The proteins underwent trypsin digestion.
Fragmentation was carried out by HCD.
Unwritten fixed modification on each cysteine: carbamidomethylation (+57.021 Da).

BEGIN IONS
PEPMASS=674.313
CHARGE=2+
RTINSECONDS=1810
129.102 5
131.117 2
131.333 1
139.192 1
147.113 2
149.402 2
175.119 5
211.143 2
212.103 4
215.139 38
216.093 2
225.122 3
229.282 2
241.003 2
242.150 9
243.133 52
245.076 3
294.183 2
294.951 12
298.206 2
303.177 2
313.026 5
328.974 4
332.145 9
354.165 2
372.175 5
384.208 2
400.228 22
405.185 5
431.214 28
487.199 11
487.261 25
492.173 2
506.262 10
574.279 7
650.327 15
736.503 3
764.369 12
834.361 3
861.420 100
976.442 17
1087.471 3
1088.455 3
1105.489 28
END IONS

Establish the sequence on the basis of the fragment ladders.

Precursor record: m/z 674.313 | charge 2+ | neutral mass 1346.611 Da.

The y series goes from the C-terminus, and its starting value is water plus a proton (19.018):
y1 175.119: +156.101 = R
y2 303.177: +128.058 = Q
y3 400.228: +97.051 = P
y4 487.261: +87.033 = S
y5 650.327: +163.066 = Y
y6 764.369: +114.042 = N
y7 861.420: +97.051 = P
y8 976.442: +115.022 = D
y9 1105.489: +129.047 = E
Going from the last y ion to the whole peptide (MH+): 242.13 = a gap that may be E + L/I, or K + N (this step gives no order)

Reading the b ions from the N-terminus, with a proton (1.007) as the start:
b2 243.133: +242.126 = a gap that may be E + L/I, or K + N (this step gives no order)
b3 372.175: +129.042 = E
b4 487.199: +115.024 = D

What the steps support is [242.126 Da]EDPNYSPQR; they leave the rest open.

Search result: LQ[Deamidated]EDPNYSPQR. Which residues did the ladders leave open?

242.126: LQ[Deamidated], 242.127 by calculation
Total: 1346.610 Da calculated, 1346.611 Da from the precursor.

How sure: almost certain
Identified fragments: 175.119 (y1); 212.103 (PN internal); 215.139 (a2); 225.122 (b2-H2O); 243.133 (b2); 245.076 (ED internal); 303.177 (y2); 354.165 (b3-H2O); 372.175 (b3); 400.228 (y3); 431.214 (y7++); 487.199 (b4); 487.261 (y4); 650.327 (y5); 764.369 (y6); 861.420 (y7); 976.442 (y8); 1087.471 (y9-H2O); 1088.455 (y9-NH3); 1105.489 (y9)